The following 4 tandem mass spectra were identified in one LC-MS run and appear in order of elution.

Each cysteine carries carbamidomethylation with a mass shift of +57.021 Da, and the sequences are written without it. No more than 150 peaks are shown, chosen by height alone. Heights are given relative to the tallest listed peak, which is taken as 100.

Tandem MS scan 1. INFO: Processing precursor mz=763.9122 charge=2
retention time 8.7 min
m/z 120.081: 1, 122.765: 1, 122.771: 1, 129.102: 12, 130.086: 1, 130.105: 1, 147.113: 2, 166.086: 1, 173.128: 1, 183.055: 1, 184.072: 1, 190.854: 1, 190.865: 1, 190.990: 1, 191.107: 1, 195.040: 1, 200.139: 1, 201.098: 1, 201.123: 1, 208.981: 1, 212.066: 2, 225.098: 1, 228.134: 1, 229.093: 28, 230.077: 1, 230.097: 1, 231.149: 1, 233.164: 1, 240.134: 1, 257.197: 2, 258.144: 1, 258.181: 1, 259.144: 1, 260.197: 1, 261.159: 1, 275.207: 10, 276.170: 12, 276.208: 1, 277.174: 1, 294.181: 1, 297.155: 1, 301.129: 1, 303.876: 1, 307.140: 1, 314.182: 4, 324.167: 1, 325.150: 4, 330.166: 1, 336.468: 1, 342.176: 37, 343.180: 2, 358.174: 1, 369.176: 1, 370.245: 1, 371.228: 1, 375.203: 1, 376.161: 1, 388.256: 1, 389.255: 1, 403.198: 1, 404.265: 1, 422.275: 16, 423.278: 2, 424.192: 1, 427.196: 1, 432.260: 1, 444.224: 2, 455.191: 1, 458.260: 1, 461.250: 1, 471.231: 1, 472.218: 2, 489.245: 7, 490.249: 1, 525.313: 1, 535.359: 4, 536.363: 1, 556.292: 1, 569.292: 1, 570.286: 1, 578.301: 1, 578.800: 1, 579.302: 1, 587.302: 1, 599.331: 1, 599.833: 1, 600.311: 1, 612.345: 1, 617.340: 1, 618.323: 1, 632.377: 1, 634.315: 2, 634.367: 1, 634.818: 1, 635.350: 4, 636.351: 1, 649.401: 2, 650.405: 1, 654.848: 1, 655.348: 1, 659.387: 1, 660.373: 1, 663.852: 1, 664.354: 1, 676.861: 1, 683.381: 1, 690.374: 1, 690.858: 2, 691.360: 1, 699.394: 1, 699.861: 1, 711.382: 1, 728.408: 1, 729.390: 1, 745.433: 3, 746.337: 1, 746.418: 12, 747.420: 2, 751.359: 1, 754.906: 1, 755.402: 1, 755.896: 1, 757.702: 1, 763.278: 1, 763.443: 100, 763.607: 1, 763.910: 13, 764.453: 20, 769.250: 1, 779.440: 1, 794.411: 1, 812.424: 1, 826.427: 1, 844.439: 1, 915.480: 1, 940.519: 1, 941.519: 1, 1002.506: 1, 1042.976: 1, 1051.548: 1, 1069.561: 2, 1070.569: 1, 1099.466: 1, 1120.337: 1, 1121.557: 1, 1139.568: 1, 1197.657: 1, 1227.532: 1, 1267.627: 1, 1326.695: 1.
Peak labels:
y1 +K: 147.113
y2 +L: 260.197
y3 +Q: 388.256
y4 +H: 525.313
y5 +S: 612.345
y6 +A: 683.381
y7 +E: 812.424
y8 +K: 940.519
y9 +E: 1069.561
y10 +K: 1197.657
y10++: 599.331
y11 +E: 1326.695
y11++: 663.852
b2 +SL: 201.123
b3 +E: 330.166
b4 +K: 458.260
b5 +E: 587.302
b7 +KE: 844.439
b8 +A: 915.480
b9 +S: 1002.506
b10 +H: 1139.568
b10++: 570.286
b11 +Q: 1267.627
b11++: 634.315
b12++ +L: 690.858
y1-H2O: 129.102
y1-NH3: 130.086
y3-H2O: 370.245
y3-NH3: 371.228
y7-H2O: 794.411
y9-H2O: 1051.548
y11-H2O++: 654.848
b5-H2O: 569.292
b7-H2O: 826.427
b10-H2O: 1121.557
a2: 173.128
p-H2O++: 754.906
p++: 763.910
y1-H2O iso1: 130.105
y10++ iso1: 599.833
b11++ iso1: 634.818
y11-H2O++ iso1: 655.348
y11++ iso1: 664.354
b12++ iso1: 691.360
p-H2O++ iso1: 755.402
y8 iso1: 941.519
y9 iso1: 1070.569
Best candidate: SLEKEKEASHQLK
Posterior probability: 90%
Molecular formula: C65H111N19O23; Error: -0.1 ppm; Share of listed intensity explained: 15%; Bond coverage: 11 of 12; Order not fixed by the main ion series: S1-L2

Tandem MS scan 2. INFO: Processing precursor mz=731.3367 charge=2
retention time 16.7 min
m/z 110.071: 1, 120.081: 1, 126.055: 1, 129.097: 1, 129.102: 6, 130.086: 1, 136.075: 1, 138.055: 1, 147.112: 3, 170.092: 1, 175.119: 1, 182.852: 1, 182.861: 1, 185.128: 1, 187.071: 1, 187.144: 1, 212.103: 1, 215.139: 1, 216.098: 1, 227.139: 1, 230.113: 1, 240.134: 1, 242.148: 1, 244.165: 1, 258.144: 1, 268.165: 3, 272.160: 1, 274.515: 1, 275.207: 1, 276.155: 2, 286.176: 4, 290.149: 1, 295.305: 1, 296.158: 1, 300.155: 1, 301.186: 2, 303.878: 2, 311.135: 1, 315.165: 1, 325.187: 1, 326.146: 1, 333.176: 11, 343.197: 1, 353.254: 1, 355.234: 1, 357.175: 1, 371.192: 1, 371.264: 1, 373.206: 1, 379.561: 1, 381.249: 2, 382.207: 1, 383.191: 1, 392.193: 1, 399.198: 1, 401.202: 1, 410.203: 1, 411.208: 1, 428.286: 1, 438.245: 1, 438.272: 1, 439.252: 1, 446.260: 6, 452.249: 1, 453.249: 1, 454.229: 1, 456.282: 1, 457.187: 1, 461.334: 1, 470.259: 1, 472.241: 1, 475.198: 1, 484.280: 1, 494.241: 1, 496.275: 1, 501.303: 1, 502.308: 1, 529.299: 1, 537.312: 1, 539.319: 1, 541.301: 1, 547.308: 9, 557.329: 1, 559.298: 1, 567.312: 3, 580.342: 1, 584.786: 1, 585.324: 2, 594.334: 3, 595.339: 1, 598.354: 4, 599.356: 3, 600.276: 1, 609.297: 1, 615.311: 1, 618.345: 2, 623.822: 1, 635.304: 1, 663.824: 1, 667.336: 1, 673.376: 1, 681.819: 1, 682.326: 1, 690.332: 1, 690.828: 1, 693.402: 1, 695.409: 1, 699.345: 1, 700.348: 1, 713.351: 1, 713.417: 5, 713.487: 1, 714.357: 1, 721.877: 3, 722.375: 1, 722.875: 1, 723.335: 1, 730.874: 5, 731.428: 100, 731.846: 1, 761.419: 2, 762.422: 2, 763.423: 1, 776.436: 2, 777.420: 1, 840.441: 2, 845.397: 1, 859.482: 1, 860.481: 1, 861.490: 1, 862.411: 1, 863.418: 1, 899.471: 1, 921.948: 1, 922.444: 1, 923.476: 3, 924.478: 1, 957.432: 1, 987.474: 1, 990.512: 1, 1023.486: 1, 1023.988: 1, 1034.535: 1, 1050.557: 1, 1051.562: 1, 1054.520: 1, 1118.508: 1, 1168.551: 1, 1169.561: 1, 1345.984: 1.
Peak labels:
y1 +K: 147.112
y2 +P: 244.165
y3 +G: 301.186
y4 +H: 438.245
y5 +V: 537.312
y6 +G: 594.334
y7 +V: 693.402
y8 +M[Oxidation]: 840.441
y9 +M[Oxidation]: 987.474
y9++: 494.241
y10 +M: 1118.508
b3 +AGT: 230.113
b5 +NM: 475.198
y1-H2O: 129.102
y1-NH3: 130.086
y2-NH3: 227.139
y8-CH4SO: 776.436
y9-CH4SO: 923.476
y10-CH4SO: 1054.520
y11-CH4SO: 1168.551
b3-H2O: 212.103
b4-H2O: 326.146
b5-H2O: 457.187
imm(H): 110.071
y4 iso1: 439.252
y6 iso1: 595.339
y9-CH4SO iso1: 924.478
y11-CH4SO iso1: 1169.561
Best candidate: AGTNMM[Oxidation]M[Oxidation]VGVHGPK
Posterior probability: 90%
Molecular formula: C59H100N18O19S3; Error: +1.0 ppm; Share of listed intensity explained: 13%; Bond coverage: 11 of 13; Order not fixed by the main ion series: A1-T3

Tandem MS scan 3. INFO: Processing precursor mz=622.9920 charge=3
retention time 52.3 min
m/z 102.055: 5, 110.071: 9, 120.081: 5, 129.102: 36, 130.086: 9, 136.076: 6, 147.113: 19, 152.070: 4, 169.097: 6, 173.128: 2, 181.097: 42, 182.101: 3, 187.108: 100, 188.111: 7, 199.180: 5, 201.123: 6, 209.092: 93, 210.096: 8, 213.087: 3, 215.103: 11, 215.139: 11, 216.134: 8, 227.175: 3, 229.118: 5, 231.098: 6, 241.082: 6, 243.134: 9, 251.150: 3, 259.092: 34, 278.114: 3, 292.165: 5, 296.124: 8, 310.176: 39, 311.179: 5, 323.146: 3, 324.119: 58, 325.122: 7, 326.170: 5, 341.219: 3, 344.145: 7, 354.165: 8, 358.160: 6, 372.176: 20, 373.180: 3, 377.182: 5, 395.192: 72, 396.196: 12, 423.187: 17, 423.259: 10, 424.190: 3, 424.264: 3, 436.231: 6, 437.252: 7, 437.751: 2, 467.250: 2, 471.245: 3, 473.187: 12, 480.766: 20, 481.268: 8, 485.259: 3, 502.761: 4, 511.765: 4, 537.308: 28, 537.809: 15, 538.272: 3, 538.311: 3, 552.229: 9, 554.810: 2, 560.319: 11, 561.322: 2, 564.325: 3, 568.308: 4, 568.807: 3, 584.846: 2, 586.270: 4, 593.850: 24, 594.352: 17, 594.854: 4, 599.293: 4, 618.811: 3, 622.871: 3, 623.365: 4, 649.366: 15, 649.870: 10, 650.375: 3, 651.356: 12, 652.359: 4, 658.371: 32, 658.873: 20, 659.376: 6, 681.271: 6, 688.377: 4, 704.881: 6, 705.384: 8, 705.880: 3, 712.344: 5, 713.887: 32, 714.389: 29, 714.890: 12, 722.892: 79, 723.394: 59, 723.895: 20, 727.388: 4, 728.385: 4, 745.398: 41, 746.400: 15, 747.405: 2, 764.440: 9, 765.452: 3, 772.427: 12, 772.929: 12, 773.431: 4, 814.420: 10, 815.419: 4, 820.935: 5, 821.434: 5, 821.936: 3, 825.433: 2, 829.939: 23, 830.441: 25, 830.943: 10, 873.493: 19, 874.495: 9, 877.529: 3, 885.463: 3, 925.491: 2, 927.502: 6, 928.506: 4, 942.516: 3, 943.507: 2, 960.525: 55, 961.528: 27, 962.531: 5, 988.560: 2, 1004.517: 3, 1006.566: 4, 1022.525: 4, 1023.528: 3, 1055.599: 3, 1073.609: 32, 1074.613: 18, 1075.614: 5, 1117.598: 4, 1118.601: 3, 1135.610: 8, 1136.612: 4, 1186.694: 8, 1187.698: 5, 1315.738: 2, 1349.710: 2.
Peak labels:
y1 +K: 147.113
y2 +Y: 310.176
y3 +L: 423.259
y4 +H: 560.319
y5 +Q: 688.377
y6 +G: 745.398
y7 +K: 873.493
y7++: 437.252
y8 +S: 960.525
y8++: 480.766
y9 +L: 1073.609
y9++: 537.308
y10 +I: 1186.694
y10++: 593.850
y11 +E: 1315.738
y11++: 658.371
y12++ +E: 722.892
y13++ +V: 772.427
y14++ +D: 829.939
b2 +[Gln->pyro-Glu]-QP: 209.092
b3 +D: 324.119
b4 +V: 423.187
b5 +E: 552.229
b6 +E: 681.271
y1-H2O: 129.102
y1-NH3: 130.086
y2-H2O: 292.165
y8-H2O: 942.516
y8-NH3: 943.507
y9-H2O: 1055.599
y10-H2O++: 584.846
y11-H2O++: 649.366
y12-H2O++: 713.887
y14-H2O++: 820.935
a2: 181.097
a3: 296.124
a4: 395.192
int(LS-CO): 173.128
int(DV-CO): 187.108
int(IL-CO): 199.180
int(LS): 201.123
int(PD): 213.087
int(DV): 215.103
int(EI-CO): 215.139
int(SK): 216.134
int(IL): 227.175
int(VE): 229.118
int(EE-CO): 231.098
int(EE-H2O): 241.082
int(EI): 243.134
int(HL): 251.150
int(EE): 259.092
int(GQH): 323.146
int(DVE): 344.145
int(EEI-H2O): 354.165
int(VEE): 358.160
int(EEI): 372.176
int(GQHL): 436.231
int(VEEI): 471.245
int(DVEE): 473.187
int(EEIL): 485.259
imm(E): 102.055
imm(H): 110.071
imm(Y): 136.076
a2 iso1: 182.101
int(DV-CO) iso1: 188.111
b2 iso1: 210.096
y2 iso1: 311.179
b3 iso1: 325.122
int(EEI) iso1: 373.180
a4 iso1: 396.196
b4 iso1: 424.190
y3 iso1: 424.264
y7++ iso1: 437.751
y8++ iso1: 481.268
y9++ iso1: 537.809
y9++ iso2: 538.311
y4 iso1: 561.322
y10++ iso1: 594.352
y10++ iso2: 594.854
y11-H2O++ iso1: 649.870
y11-H2O++ iso2: 650.375
y11++ iso1: 658.873
y11++ iso2: 659.376
y12-H2O++ iso1: 714.389
y12-H2O++ iso2: 714.890
y12++ iso1: 723.394
y12++ iso2: 723.895
y6 iso1: 746.400
y6 iso2: 747.405
y13++ iso1: 772.929
y13++ iso2: 773.431
y14-H2O++ iso1: 821.434
y14-H2O++ iso2: 821.936
y14++ iso1: 830.441
y14++ iso2: 830.943
y7 iso1: 874.495
y8 iso1: 961.528
y8 iso2: 962.531
y9 iso1: 1074.613
y9 iso2: 1075.614
y10 iso1: 1187.698
Best candidate: [Gln->pyro-Glu]-QPDVEEILSKGQHLYK
Posterior probability: 99%
Molecular formula: C84H131N21O27; Error: +1.0 ppm; Share of listed intensity explained: 89%; Bond coverage: 14 of 15; Order not fixed by the main ion series: Q1-P2

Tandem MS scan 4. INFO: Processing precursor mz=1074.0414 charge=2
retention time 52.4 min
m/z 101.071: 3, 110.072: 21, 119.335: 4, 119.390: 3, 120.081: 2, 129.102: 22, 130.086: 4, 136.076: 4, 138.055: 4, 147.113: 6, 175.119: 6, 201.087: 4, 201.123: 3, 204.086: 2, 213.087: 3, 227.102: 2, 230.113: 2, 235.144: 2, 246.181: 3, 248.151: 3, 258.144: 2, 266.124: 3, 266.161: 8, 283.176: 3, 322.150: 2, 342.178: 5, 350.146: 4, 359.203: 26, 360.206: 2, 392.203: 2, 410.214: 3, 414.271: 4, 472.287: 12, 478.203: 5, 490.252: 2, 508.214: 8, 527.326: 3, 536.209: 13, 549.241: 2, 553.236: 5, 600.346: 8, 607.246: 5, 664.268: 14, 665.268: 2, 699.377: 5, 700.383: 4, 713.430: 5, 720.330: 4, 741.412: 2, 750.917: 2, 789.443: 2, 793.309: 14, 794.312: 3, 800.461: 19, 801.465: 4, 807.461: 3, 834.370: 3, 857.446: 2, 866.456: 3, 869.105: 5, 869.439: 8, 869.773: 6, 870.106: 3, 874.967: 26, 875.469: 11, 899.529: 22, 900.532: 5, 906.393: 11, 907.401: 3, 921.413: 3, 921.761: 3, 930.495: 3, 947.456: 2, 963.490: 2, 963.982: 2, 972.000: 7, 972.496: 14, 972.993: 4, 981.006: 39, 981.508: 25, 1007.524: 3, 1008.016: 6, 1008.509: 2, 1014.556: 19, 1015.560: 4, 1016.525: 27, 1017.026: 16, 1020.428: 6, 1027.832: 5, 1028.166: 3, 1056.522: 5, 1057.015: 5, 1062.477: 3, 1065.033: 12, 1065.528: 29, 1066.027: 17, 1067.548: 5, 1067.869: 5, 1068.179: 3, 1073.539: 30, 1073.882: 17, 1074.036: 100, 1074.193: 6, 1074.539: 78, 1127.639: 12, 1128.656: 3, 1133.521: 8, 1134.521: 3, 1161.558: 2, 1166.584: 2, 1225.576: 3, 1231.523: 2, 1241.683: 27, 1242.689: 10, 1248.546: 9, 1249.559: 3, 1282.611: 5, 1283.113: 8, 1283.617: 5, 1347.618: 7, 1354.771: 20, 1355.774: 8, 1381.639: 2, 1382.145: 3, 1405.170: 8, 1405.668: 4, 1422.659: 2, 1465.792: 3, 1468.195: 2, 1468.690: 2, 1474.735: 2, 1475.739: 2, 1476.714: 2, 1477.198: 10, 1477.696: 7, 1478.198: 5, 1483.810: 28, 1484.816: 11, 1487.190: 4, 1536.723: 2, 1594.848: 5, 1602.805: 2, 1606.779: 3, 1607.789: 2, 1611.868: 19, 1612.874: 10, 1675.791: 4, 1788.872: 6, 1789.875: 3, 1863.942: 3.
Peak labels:
y1 +R: 175.119
y3 +PS: 359.203
y4 +L: 472.287
y5 +Q: 600.346
y6 +L: 713.430
y7 +S: 800.461
y8 +V: 899.529
y9 +D: 1014.556
y10 +L: 1127.639
y11 +N: 1241.683
y12 +L: 1354.771
y13 +E: 1483.810
y14 +Q: 1611.868
y15++ +H: 874.967
y16 +D: 1863.942
y17++ +P: 981.006
y18++ +A: 1016.525
b5: 536.209
b6 +Q: 664.268
b7 +E: 793.309
b8 +L: 906.393
b9 +N: 1020.428
b10 +L: 1133.521
b11 +D: 1248.546
b12 +V: 1347.618
b15 +SLQ: 1675.791
b16 +L: 1788.872
y3-NH3: 342.178
y13-H2O: 1465.792
y14-NH3: 1594.848
y15-NH3++: 866.456
y17-H2O++: 972.000
y17-NH3++: 972.496
y18-H2O++: 1007.524
y18-NH3++: 1008.016
b11-NH3: 1231.523
a5: 508.214
p-H2O++: 1065.033
p-NH3++: 1065.528
p++: 1074.036
int(SL): 201.123
int(PD): 213.087
int(HQ): 266.124
int(PDH): 350.146
int(PDHQ): 478.203
int(PDHQE): 607.246
int(PDHQEL): 720.330
imm(Q): 101.071
imm(H): 110.072
y3 iso1: 360.206
b6 iso1: 665.268
b7 iso1: 794.312
y7 iso1: 801.465
y15++ iso1: 875.469
y8 iso1: 900.532
b8 iso1: 907.401
y17-NH3++ iso1: 972.993
y17++ iso1: 981.508
y18-NH3++ iso1: 1008.509
y9 iso1: 1015.560
y18++ iso1: 1017.026
p-NH3++ iso1: 1066.027
p++ iso1: 1074.539
b10 iso1: 1134.521
y11 iso1: 1242.689
b11 iso1: 1249.559
y12 iso1: 1355.774
y13 iso1: 1484.816
y14 iso1: 1612.874
b16 iso1: 1789.875
Best candidate: DAPDHQELNLDVSLQLPSR
Posterior probability: 99%
Molecular formula: C91H147N27O33; Error: +1.3 ppm; Share of listed intensity explained: 72%; Bond coverage: 17 of 18; Order not fixed by the main ion series: P17-S18

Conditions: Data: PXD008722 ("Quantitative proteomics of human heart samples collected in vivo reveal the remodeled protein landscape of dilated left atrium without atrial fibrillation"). In terms of species, the sample is from Homo sapiens. Deep label-free proteomics of cardiac biopsies taken during mitral valve surgery from patients with mitral valve regurgitation and dilated left atrium but no atrial fibrillation, comparing right atrium, left atrium and left ventricle. These runs cover only right atrial biopsies from three individuals, each pre-fractionated into 12 high-pH fractions. Sample details: material: right atrium biopsy; clinical group: mitral valve regurgitation; fraction: 11. The digesting enzyme was trypsin. Acquisition: HCD on Q Exactive.